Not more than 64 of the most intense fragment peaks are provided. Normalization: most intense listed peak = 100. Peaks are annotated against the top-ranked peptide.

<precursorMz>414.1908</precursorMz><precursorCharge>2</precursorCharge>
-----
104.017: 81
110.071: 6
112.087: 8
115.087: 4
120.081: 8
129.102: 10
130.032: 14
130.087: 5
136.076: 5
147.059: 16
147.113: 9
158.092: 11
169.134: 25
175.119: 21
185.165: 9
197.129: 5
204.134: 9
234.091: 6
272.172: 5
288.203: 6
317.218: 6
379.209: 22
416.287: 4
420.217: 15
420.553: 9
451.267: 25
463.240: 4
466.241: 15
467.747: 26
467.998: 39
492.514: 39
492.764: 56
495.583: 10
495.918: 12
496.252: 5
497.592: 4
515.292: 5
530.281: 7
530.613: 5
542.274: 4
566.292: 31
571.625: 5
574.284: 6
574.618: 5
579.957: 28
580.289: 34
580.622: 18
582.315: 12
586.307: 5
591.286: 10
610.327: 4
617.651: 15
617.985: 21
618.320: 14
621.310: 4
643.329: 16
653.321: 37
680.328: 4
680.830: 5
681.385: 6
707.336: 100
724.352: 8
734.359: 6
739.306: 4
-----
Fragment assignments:
* 175.119 = y1 +R
* 724.352 = y6
* 158.092 = y1-NH3
* 707.336 = y6-NH3
* 112.087 = R-NH3 immonium
* 136.076 = Y immonium
Leading candidate: CTVYDAR [fair, 80%]
Neutral mass: 826.367 Da

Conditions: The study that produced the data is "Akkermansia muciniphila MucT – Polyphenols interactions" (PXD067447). The sample under study is from Akkermansia muciniphila ATCC BAA-835. Digestion of the proteins employed trypsin. Instrument = Orbitrap Exploris 480; fragmentation = HCD.